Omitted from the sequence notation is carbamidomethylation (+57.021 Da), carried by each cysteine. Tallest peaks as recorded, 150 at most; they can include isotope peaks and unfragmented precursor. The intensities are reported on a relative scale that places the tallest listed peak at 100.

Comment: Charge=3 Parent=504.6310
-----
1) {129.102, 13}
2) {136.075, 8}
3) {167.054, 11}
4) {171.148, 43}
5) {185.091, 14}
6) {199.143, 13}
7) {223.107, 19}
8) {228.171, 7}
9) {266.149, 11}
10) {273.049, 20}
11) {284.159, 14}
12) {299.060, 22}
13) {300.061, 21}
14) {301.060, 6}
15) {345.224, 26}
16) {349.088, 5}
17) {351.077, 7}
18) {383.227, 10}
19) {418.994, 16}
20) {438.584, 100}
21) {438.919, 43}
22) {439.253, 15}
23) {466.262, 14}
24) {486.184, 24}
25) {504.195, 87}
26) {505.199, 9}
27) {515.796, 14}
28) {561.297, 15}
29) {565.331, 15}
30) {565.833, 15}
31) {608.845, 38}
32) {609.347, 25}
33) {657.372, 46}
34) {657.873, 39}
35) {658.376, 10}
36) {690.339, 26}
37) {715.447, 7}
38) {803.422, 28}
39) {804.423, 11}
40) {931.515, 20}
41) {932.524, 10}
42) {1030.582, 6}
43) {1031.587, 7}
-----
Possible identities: {"VVPSVVKLETDLGR": "99%"}
Modified residues: none
Molecular formula: C67H118N18O21
Calculated monoisotopic mass: 1510.8719 Da
Precursor mass error: -0.5 ppm
Bond coverage: 9 of 13
Species: Mycolicibacterium smegmatis
Precursor neutral mass: 1510.871 Da
Residues the ladder does not order: T10-D11, L12-R14
Peak labels:
y12+++ 438.584
y12++ 657.372
a2 171.148
y12+++ isotope 438.919
y12++ isotope 657.873
y11++ 608.845
y7 803.422
y6 690.339
y3 345.224
y11++ isotope 609.347
y8 931.515
y12+++ 2nd isotope 439.253
y10++ isotope 565.833
y5 561.297
y10++ 565.331
int. VPS 284.159
y8++ 466.262
y9++ 515.796
int. PS 185.091
b2 199.143
int. VPS-H2O 266.149
y7 isotope 804.423
y8 isotope 932.524
b4 383.227
y12++ 2nd isotope 658.376
y9 isotope 1031.587
int. VK 228.171
y9 1030.582

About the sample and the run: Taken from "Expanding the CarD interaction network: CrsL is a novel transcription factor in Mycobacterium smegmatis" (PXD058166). The biological source of the sample is Mycolicibacterium smegmatis. The sample: material: cells; genotype: ApeB-FLAG; treatment: anhydrotetracycline induction; dose: 10 ng/mL anhydrotetracycline; time: stationary phase (24 h); medium: Middlebrook 7H9 with 0.2% glycerol and 0.05% Tween 80; extract: anti-FLAG immunoprecipitation eluate. The protease used was trypsin. The mass spectrometer used was Orbitrap Fusion Lumos, with HCD as the fragmentation method.